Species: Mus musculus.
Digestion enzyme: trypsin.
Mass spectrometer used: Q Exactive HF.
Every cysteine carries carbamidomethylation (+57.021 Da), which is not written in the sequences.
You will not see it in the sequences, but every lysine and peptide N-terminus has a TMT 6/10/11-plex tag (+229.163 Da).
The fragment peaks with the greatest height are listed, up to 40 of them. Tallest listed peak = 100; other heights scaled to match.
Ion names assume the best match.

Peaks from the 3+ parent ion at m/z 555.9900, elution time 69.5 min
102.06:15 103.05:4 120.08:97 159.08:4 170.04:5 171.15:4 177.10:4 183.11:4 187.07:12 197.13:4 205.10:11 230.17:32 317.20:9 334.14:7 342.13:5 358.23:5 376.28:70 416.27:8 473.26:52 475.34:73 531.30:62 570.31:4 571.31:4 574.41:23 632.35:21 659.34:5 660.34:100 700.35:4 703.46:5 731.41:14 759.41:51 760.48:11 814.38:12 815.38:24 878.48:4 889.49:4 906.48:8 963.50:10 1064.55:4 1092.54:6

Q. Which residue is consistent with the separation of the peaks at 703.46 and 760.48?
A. The separation is 57.02, consistent with glycine (G) at residue mass 57.02.

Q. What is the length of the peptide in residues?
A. Length: 11 residues.

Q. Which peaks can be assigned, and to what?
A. y1 +K 376.28 | y2 +V 475.34 | y3 +V 574.41 | y4 +E 703.46 | y5 +G 760.48 | b1 +S 317.20 | b2 +V 416.27 | b3 +D 531.30 | b4 +E 660.34 | b5 +V 759.41 | b6 +F 906.48 | b7 +G 963.50 | b8 +E 1092.54 | a4 632.35 | a5 731.41 | a6 878.48 | a8 1064.55 | int(GE-CO) 159.08 | int(FG-CO) 177.10 | int(GE) 187.07 | int(FG) 205.10 | int(FGE) 334.14 | immonium E 102.06 | immonium F 120.08 | cleaved tag 230.17

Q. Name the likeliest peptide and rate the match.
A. SVDEVFGEVVK [almost certain]

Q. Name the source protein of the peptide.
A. UMP-CMP kinase (Cmpk1, Q9DBP5), residues 180 to 190.

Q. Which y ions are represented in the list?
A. y1, y2, y3, y4 and y5.

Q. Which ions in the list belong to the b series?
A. b1, b2, b3, b4, b5, b6, b7 and b8.